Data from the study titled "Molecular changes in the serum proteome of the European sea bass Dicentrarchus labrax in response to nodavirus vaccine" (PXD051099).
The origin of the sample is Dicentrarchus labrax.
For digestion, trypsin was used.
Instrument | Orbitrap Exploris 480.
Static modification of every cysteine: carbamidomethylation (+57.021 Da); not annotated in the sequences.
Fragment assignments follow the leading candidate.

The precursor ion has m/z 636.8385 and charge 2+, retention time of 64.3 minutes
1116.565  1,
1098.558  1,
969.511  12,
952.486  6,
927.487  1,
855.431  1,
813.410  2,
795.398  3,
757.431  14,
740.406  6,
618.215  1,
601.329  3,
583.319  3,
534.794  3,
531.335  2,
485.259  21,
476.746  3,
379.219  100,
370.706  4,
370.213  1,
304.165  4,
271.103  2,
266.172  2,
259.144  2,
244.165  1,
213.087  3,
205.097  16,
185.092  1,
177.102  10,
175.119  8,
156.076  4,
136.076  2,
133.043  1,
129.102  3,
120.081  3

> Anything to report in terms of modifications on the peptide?
No, there is none to report.

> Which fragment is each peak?
ion	m/z
y1 +R	175.119
y4 +SLR	531.335
y6 +PE	757.431
y6 2+	379.219
y8 +PD	969.511
y8 2+	485.259
y9 2+ +V	534.794
b2 +GF	205.097
b3 +V	304.165
b10	1098.558
y6-NH3	740.406
y6-H2O 2+	370.213
y6-NH3 2+	370.706
y7-NH3	855.431
y8-NH3	952.486
y8-NH3 2+	476.746
a2	177.102
int(PD-CO)	185.092
int(PD)	213.087
int(PESLR)	583.319
imm. F	120.081

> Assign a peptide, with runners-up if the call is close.
GFVPDPESLRR
Reliability: secure